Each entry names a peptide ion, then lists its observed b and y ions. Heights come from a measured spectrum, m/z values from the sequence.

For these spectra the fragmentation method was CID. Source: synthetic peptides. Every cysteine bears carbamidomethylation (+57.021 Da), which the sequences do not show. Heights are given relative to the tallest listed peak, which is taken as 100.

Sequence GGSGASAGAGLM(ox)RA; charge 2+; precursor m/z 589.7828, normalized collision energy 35
202.08 1 b3
246.16 5 y2
259.10 2 b4
330.14 7 b5
346.18 1 y7++
393.19 14 y3
417.17 6 b6
425.22 4 y9++
460.73 8 y10++
488.21 14 b7
489.25 17 y11++
506.28 6 y4
532.76 20 y12++
545.23 56 b8
545.26 56 b13++
561.27 6 y13++
563.30 50 y5
616.27 6 b9
634.33 16 y6
673.29 4 b10
691.36 100 y7
762.39 42 y8
786.37 5 b11
849.42 37 y9
920.46 4 y10
933.41 4 b12
977.48 2 y11
1064.52 1 y12
1089.51 1 b13

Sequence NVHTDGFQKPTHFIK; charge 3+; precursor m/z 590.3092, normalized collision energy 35
204.14 1 y3++
214.12 3 b2
260.20 2 y2
284.13 1 b5++
323.19 1 y5++
351.18 4 b3
371.72 6 y6++
386.17 1 b7++
407.27 2 y3
435.76 4 y7++
450.20 1 b8++
452.23 1 b4
514.25 1 b9++
544.32 2 y4
567.25 9 b5
573.33 11 y9++
601.84 16 y10++
613.30 1 b11++
624.27 1 b6
645.37 1 y5
659.35 5 y11++
681.83 7 b12++
709.88 32 y12++
742.42 27 y6
755.37 8 b13++
771.34 5 b7
778.40 100 y13++
811.91 26 b14++
870.52 3 y7
899.40 10 b8
998.58 1 y8
1027.50 1 b9
1124.55 1 b10
1202.67 1 y10
1317.69 1 y11

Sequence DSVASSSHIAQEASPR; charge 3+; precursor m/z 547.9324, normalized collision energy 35
175.12 3 y1
203.07 3 b2
272.17 5 y2
280.15 1 y5++
302.13 14 b3
344.17 7 y6++
359.20 34 y3
373.17 13 b4
379.69 2 y7++
386.17 2 b8++
430.24 24 y4
436.24 2 y8++
460.20 8 b5
478.23 29 b10++
542.26 4 b11++
559.28 13 y5
591.80 22 y11++
606.78 34 b12++
634.27 2 b7
635.31 69 y12++
642.30 36 b13++
670.83 100 y13++
685.81 14 b14++
687.34 14 y6
720.37 34 y14++
734.34 3 b15++
758.38 4 y7
763.88 3 y15++
771.33 4 b8
871.46 3 y8
884.41 5 b9
955.45 7 b10
1008.52 1 y9
1083.51 1 b11
1095.55 1 y10
1212.55 1 b12